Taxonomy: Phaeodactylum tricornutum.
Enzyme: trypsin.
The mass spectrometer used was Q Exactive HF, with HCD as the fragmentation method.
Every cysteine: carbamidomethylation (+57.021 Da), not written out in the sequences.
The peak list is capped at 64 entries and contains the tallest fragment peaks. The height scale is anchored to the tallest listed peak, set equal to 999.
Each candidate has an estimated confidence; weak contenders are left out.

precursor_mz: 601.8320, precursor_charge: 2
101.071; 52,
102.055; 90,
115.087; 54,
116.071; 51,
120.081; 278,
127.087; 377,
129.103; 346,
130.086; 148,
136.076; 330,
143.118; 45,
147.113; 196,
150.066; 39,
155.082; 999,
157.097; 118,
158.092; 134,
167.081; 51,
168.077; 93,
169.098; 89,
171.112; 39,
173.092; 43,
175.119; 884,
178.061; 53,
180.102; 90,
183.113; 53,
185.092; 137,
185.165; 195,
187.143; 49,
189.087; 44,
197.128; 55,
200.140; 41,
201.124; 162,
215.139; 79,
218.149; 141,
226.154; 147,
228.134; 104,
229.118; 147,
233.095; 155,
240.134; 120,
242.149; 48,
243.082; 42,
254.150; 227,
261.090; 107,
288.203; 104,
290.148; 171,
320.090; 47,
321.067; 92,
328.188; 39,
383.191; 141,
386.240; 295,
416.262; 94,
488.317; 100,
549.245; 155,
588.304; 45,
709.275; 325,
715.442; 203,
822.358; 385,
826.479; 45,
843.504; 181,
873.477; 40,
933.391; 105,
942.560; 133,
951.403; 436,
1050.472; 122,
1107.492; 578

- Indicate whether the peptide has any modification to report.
  No, nothing to report.

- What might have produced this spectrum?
  EMVQNLTVLR
Estimated probability: 0.99
Also possible: nothing close

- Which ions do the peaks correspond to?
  {"175.119": "y1+", "288.203": "y2+", "488.317": "y4+", "715.442": "y6+", "843.504": "y7+", "942.560": "y8+", "261.090": "b2+", "158.092": "y1-NH3+", "826.479": "y7-NH3+", "243.082": "b2-H2O+", "102.055": "a1+", "233.095": "a2+", "101.071": "imm(Q)"}

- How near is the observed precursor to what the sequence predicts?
  The expected m/z is 601.8317, making the error +0.5 ppm.